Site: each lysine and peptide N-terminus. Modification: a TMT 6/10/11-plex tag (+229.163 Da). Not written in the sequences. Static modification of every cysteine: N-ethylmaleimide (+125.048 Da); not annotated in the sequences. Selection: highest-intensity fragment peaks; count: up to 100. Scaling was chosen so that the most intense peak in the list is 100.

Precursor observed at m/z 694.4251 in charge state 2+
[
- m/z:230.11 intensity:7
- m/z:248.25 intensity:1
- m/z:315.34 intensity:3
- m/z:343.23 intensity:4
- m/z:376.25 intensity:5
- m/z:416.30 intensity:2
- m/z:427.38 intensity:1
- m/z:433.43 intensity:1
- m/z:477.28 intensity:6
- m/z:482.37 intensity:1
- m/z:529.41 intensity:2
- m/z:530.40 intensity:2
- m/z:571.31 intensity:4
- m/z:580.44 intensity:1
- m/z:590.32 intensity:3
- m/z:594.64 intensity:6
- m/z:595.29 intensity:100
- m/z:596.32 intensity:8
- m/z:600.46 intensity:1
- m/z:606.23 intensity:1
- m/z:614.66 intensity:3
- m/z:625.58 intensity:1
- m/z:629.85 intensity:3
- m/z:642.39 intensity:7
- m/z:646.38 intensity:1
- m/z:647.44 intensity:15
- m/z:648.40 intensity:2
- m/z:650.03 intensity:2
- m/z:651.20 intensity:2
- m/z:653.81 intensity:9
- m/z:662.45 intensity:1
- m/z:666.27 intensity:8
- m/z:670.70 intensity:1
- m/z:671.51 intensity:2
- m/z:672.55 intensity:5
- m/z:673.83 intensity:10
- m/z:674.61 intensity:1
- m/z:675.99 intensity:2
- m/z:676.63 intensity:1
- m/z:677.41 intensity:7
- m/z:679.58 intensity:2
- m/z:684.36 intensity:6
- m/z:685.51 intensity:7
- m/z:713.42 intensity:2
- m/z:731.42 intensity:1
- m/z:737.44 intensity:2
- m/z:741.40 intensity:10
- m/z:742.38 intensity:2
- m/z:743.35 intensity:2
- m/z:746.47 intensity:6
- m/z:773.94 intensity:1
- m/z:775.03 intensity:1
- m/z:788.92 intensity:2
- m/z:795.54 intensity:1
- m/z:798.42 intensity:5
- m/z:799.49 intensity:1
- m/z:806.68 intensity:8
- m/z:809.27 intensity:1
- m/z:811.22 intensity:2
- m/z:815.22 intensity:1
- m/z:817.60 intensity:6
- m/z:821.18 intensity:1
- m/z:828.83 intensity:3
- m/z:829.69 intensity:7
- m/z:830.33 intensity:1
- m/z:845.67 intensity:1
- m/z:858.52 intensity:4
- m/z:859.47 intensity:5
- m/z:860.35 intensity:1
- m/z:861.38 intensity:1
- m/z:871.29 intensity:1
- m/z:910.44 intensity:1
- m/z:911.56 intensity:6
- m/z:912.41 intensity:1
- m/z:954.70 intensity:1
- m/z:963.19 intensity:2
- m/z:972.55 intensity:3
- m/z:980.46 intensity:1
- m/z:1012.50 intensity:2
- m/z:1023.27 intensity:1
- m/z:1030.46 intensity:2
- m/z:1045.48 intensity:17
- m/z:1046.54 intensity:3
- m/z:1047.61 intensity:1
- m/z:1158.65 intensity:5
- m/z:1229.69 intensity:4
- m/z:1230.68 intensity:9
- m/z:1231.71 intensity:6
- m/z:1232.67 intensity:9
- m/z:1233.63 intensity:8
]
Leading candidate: ICAVGITK - high
Chemical formula: C57[13C]8H112N12[15N]2O16S | Calculated mass: 1386.8311 Da | Precursor mass error: +3.3 ppm | Matched intensity: 26% | Bonds covered: 7 of 7 | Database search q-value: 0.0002 | Source protein: Exportin-2 (Cse1l, Q9ERK4) | Protein positions: 841-848 | Protein's organism: Mus musculus | Order not shown by the fragments: none
Peak assignments:
* 343.23 = b1
* 376.25 = y1
* 477.28 = y2
* 571.31 = b2
* 590.32 = y3
* 642.39 = b3
* 647.44 = y4
* 648.40 = y4 M+1
* 685.51 = precursor-H2O(2+)
* 741.40 = b4
* 742.38 = b4 M+1
* 746.47 = y5
* 798.42 = b5
* 817.60 = y6
* 911.56 = b6
* 912.41 = b6 M+1
* 1012.50 = b7
* 1045.48 = y7
* 1046.54 = y7 M+1

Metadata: Taxon: Mus musculus. Proteolysis was carried out with trypsin. Precursors were fragmented using CID; instrument: LTQ Orbitrap Velos. MS2 resolution: low (0.5 m/z tolerance).